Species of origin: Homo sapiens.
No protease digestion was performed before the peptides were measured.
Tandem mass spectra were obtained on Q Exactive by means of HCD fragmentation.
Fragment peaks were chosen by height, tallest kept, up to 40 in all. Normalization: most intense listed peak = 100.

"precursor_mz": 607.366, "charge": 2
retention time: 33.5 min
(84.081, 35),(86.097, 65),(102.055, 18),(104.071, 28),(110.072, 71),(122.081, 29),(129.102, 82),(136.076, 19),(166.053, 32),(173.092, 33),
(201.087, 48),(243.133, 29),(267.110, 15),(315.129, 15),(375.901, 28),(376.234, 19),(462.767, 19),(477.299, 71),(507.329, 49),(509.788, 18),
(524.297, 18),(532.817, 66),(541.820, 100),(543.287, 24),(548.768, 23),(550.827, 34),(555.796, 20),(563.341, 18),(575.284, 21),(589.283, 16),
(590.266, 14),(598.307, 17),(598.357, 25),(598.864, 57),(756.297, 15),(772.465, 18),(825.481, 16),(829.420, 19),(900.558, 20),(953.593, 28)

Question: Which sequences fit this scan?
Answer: AEIKRINKEL (99%)

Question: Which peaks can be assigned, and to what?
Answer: 84.081 is imm. K-NH3, 86.097 is imm. L/I, 102.055 is imm. E, 173.092 is a2, 201.087 is b2, 243.133 is y2-H2O, 477.299 is b8++, 507.329 is y8++, 532.817 is b9-H2O++, 541.820 is b9++, 563.341 is y9-NH3++, 598.357 is b5, 598.864 is prec-NH3++, 772.465 is y6, 825.481 is b7, 900.558 is y7, 953.593 is b8

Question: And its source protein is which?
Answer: AP-2 complex subunit alpha-1 (AP2A1, O95782), residues 28 to 37 (other genes whose proteins hold it: 1).

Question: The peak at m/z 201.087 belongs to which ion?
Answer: m/z 201.087 is b2: the first 2 residues (AE), charge 1+.

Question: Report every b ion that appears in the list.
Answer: b2, b5, b7, b8 and b9.